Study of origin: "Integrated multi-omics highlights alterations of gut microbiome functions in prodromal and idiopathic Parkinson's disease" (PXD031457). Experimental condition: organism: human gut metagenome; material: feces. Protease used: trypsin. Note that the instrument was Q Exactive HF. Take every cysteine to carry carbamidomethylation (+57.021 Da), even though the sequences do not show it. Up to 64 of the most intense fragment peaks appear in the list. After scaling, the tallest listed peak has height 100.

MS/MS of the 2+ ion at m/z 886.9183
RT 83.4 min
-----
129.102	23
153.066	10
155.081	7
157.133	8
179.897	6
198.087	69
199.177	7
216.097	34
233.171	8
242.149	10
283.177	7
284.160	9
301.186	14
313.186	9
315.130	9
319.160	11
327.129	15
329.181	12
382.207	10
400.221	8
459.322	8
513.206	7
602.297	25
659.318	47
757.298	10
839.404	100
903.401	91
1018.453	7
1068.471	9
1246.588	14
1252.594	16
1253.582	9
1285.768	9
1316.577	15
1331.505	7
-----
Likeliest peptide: GSALQALNDPM[+15.9949]GPWGDK (90%)
Mods: oxidation on M11
Monoisotopic mass: 1771.8199 Da
Bond coverage: 7 of 16
Precursor neutral mass: 1771.822 Da
Residues the ladder does not order: G1-A3, A6-D9, P10-M11, P13-W14, G15-K17
Labelled peaks: y1-H2O at 129.102, internal GP at 155.081, b3-H2O at 198.087, b3 at 216.097, internal LQ at 242.149, a4 at 301.186, internal ALQ at 313.186, y3 at 319.160, internal NDP at 327.129, b4 at 329.181, internal SALQ at 400.221, y5 at 602.297, y6 at 659.318, y8-CH4SO at 839.404, y8 at 903.401, y10-CH4SO at 1068.471, y12-CH4SO at 1252.594, y12 at 1316.577